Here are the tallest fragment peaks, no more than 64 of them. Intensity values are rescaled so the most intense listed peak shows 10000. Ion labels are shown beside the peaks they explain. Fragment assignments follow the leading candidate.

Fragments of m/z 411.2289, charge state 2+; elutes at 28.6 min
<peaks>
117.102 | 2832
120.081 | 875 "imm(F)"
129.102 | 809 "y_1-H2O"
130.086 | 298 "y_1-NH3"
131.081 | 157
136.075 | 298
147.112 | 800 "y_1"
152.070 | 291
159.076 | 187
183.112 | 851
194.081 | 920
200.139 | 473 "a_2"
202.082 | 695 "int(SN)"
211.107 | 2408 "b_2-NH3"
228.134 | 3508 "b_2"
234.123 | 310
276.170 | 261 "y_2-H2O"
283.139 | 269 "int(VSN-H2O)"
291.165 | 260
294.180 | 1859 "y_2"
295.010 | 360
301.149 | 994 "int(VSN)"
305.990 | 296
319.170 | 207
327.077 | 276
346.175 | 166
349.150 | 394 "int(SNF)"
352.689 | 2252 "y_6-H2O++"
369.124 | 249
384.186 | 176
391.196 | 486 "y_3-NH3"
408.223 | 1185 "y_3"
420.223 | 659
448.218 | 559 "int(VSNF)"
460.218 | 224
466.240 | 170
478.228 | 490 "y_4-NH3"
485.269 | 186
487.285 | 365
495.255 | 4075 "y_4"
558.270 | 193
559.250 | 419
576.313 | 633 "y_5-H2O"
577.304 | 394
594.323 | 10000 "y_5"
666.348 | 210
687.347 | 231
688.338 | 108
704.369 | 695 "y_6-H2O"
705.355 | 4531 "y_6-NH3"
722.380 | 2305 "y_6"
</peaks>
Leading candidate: VQVSNFK (confidence 99%)
PTMs: none; Molecular formula: C37H60N10O11; Calculated monoisotopic mass: 820.4443 Da; Precursor error: -1.3 ppm; Backbone bonds with an ion: 6 of 6; From protein: Protein LYRIC (MTDH, Q86UE4); Organism: Homo sapiens; Order not fixed by the main ion series: none

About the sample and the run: Taxonomy: Homo sapiens. Ion dissociation was performed by HCD.